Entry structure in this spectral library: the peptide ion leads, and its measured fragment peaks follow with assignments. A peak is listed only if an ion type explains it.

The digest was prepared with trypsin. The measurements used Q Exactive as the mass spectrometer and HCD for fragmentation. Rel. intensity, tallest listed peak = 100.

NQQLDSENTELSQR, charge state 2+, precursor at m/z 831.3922
1419.67; 40 = y12 / 1402.64; 20 = y12-NH3 / 1291.62; 77 = y11 / 1178.53; 100 = y10 / 1161.50; 7 = y10-NH3 / 1160.52; 18 = y10-H2O /
1063.50; 64 = y9 / 976.47; 29 = y8 / 847.43; 34 = y7 / 765.36; 7 = y13-H2O++ / 733.38; 18 = y6 / 701.83; 14 = y12-NH3++ /
701.33; 7 = y12-H2O++ / 632.34; 17 = y5 / 503.29; 26 = y4 / 484.25; 16 = b4 / 458.23; 35 = int(NTEL) / 390.21; 40 = y3 /
371.17; 73 = b3 / 357.18; 25 = int(QLD) / 354.14; 24 = b3-NH3 / 344.18; 7 = int(TEL) / 331.13; 5 = int(SEN) / 313.12; 6 = int(SEN-H2O) /
303.18; 12 = y2 / 244.09; 13 = int(EN) / 243.13; 7 = int(EL) / 243.11; 78 = b2 / 242.15; 6 = int(QL) / 226.08; 37 = b2-NH3 /
217.08; 6 = int(SE) / 215.14; 11 = int(EL-CO) / 215.12; 5 = a2 / 199.07; 6 = int(SE-H2O) / 175.12; 20 = y1 / 101.07; 28 = imm(Q)
Confidence: almost certain

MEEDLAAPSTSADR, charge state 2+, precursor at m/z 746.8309
1232.57; 12 = y12 / 1103.54; 13 = y11 / 988.50; 12 = y10 / 875.42; 62 = y9 / 804.39; 55 = y8 / 733.35; 100 = y7 /
689.28; 8 = b6 / 618.25; 8 = b5 / 590.25; 7 = a5 / 505.16; 16 = b4 / 390.13; 7 = b3 / 374.12; 7 = int(EED) /
358.16; 9 = int(EDL) / 344.15; 3 = y3-NH3 / 300.15; 4 = int(DLA) / 261.09; 27 = b2 / 240.13; 11 = int(AAP) / 233.10; 16 = a2 /
175.12; 18 = y1 / 104.05; 7 = imm(M) / 102.06; 42 = imm(E)
Confidence: almost certain

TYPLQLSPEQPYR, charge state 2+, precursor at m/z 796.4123
1327.71; 26 = y11 / 1117.56; 47 = y9 / 1100.53; 8 = y9-NH3 / 989.51; 59 = y8 / 876.42; 80 = y7 / 789.39; 62 = y6 /
745.88; 4 = y12++ / 698.39; 3 = b6-H2O / 692.34; 4 = y5 / 664.36; 34 = y11++ / 563.29; 8 = y4 / 550.28; 3 = y9-H2O++ /
539.32; 13 = int(PLQLS) / 435.23; 13 = y3 / 395.20; 6 = y6++ / 362.17; 4 = b3 / 355.16; 3 = int(PEQ) / 339.20; 60 = int(PLQ) /
334.18; 6 = a3 / 265.12; 17 = b2 / 237.12; 44 = a2 / 175.12; 17 = y1 / 136.08; 100 = imm(Y) / 101.07; 14 = imm(Q)
Confidence: almost certain

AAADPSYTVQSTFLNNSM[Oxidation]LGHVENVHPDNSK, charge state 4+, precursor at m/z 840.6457
1332.62; 8 = y12 / 1242.58; 24 = y22++ / 1234.06; 18 = y22-NH3++ / 1178.57; 37 = y21++ / 1146.56; 14 = y21-CH4SO++ / 1135.05; 26 = y20++ /
1084.49; 32 = y19++ / 1052.52; 16 = y19-CH4SO++ / 1039.49; 17 = y9 / 1011.16; 16 = y27+++ / 954.44; 77 = y17++ / 945.92; 16 = y17-NH3++ /
945.44; 9 = y17-H2O++ / 922.43; 9 = y17-CH4SO++ / 897.41; 24 = y16++ / 893.41; 9 = y8-NH3 / 876.40; 16 = b9 / 836.39; 9 = p-NH3++++ /
777.34; 32 = b8 / 723.35; 19 = y13++ / 697.33; 24 = y6 / 638.31; 9 = y11++ / 560.27; 88 = y5 / 548.27; 8 = int(PSYTV) /
329.15; 53 = b4 / 258.11; 22 = int(AAD) / 214.12; 28 = b3 / 147.11; 15 = y1 / 143.08; 100 = b2 / 136.08; 59 = imm(Y) /
120.08; 84 = imm(F) / 115.09; 48 = a2 / 110.07; 18 = imm(H) / 101.07; 23 = imm(Q)
Confidence: almost certain

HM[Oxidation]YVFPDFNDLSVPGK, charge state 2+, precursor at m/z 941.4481
1597.78; 5 = y14 / 1582.71; 7 = b13 iso1 / 1581.70; 6 = b13 / 1564.70; 6 = b13-NH3 / 1563.67; 4 = b13-H2O / 1518.71; 8 = b13-CH4SO iso1 /
1517.71; 7 = b13-CH4SO / 1464.64; 5 = b12-H2O / 1335.66; 9 = y12 / 1282.51; 5 = b10 / 1188.59; 15 = y11 / 976.50; 4 = y9 /
909.45; 6 = p-CH4SO++ / 906.38; 4 = b7 / 702.32; 2 = int(PDFNDL) / 694.30; 20 = b5 / 666.30; 4 = a5 / 630.30; 7 = b5-CH4SO /
600.37; 2 = y6 / 589.22; 9 = int(PDFND) / 547.24; 16 = b4 / 519.24; 2 = a4 / 487.29; 5 = y5 / 448.17; 7 = b3 /
410.18; 4 = int(M[Oxidation]YV) / 400.26; 2 = y4 / 384.17; 5 = b3-CH4SO / 301.19; 100 = y3 / 285.10; 21 = b2 / 283.18; 5 = y3-H2O /
221.10; 11 = b2-CH4SO / 204.13; 13 = y2 / 186.12; 4 = y2-H2O / 147.11; 12 = y1 / 136.08; 5 = imm(Y) / 130.09; 6 = y1-NH3 /
129.10; 8 = y1-H2O / 120.08; 10 = imm(F) / 110.07; 26 = imm(H)
Confidence: almost certain